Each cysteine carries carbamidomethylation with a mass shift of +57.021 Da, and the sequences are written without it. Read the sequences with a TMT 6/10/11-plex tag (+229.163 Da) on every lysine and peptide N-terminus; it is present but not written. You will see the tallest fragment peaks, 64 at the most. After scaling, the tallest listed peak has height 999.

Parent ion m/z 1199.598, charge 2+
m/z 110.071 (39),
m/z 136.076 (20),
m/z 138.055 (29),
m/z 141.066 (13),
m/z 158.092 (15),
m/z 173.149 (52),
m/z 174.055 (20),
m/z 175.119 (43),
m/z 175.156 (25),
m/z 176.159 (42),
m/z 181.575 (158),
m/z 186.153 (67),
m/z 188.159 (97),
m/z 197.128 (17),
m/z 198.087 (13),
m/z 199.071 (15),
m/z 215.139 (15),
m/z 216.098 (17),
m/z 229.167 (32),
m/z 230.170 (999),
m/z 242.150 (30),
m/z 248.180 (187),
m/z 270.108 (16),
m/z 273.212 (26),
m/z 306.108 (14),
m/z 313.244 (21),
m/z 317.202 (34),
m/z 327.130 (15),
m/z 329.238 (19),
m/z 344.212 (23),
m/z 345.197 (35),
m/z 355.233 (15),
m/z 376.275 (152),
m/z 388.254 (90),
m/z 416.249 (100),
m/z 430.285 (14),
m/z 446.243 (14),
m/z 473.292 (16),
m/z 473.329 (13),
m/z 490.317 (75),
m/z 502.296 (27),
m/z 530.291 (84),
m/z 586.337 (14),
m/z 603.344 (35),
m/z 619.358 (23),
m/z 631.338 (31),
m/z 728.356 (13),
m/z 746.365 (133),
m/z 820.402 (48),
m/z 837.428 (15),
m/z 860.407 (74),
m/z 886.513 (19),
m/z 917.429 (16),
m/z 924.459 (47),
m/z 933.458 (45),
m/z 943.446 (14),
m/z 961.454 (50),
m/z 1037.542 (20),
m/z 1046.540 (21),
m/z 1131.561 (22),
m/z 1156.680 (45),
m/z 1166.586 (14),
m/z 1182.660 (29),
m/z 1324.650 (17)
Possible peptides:
- WNTDNTLGTEISW[Dioxidation]ENK 0.90
Calculated mass: 2397.1854 Da | Explained intensity: 61% | From protein: Non-selective voltage-gated ion channel VDAC3 (Vdac3, Q60931) | Position in protein: 75-90 | Taxon: Mus musculus | Precursor neutral mass: 2397.181 Da | Order not fixed by the main ion series: none
Explained peaks:
m/z 110.071 (39) = ?,
m/z 136.076 (20) = ?,
m/z 138.055 (29) = ?,
m/z 141.066 (13) = ?,
m/z 158.092 (15) = ?,
m/z 173.149 (52) = ?,
m/z 174.055 (20) = ?,
m/z 175.119 (43) = ?,
m/z 175.156 (25) = ?,
m/z 176.159 (42) = ?,
m/z 181.575 (158) = ?,
m/z 186.153 (67) = ?,
m/z 188.159 (97) = ?,
m/z 197.128 (17) = ?,
m/z 198.087 (13) = ?,
m/z 199.071 (15) = ?,
m/z 215.139 (15) = ?,
m/z 216.098 (17) = ?,
m/z 229.167 (32) = ?,
m/z 230.170 (999) = intact tag,
m/z 242.150 (30) = ?,
m/z 248.180 (187) = ?,
m/z 270.108 (16) = ?,
m/z 273.212 (26) = ?,
m/z 306.108 (14) = ?,
m/z 313.244 (21) = ?,
m/z 317.202 (34) = ?,
m/z 327.130 (15) = ?,
m/z 329.238 (19) = ?,
m/z 344.212 (23) = ?,
m/z 345.197 (35) = ?,
m/z 355.233 (15) = ?,
m/z 376.275 (152) = y1,
m/z 388.254 (90) = a1,
m/z 416.249 (100) = b1,
m/z 430.285 (14) = ?,
m/z 446.243 (14) = ?,
m/z 473.292 (16) = y2-NH3,
m/z 473.329 (13) = ?,
m/z 490.317 (75) = y2,
m/z 502.296 (27) = a2,
m/z 530.291 (84) = b2,
m/z 586.337 (14) = ?,
m/z 603.344 (35) = a3,
m/z 619.358 (23) = y3,
m/z 631.338 (31) = b3,
m/z 728.356 (13) = b4-H2O,
m/z 746.365 (133) = b4,
m/z 820.402 (48) = y4-NH3,
m/z 837.428 (15) = y4,
m/z 860.407 (74) = b5,
m/z 886.513 (19) = ?,
m/z 917.429 (16) = ?,
m/z 924.459 (47) = y5,
m/z 933.458 (45) = a6,
m/z 943.446 (14) = b6-H2O,
m/z 961.454 (50) = b6,
m/z 1037.542 (20) = y6,
m/z 1046.540 (21) = ?,
m/z 1131.561 (22) = b8,
m/z 1156.680 (45) = ?,
m/z 1166.586 (14) = y7,
m/z 1182.660 (29) = ?,
m/z 1324.650 (17) = y9

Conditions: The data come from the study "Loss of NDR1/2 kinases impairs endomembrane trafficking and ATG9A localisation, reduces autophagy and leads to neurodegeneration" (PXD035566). The sample was taken from Mus musculus. Sample conditions: strain: C57BL/6J background; material: hippocampus; time: postnatal day 20; extract: total proteome (phospho-enrichment flow-through), high-pH reversed-phase fraction; tmt mix: 5 control and 5 Ndr1/2 double knockout hippocampi; fraction: high-pH fraction 4. Digestion was done with trypsin. The peptide ions were fragmented by HCD; the mass spectrometer was Orbitrap Eclipse.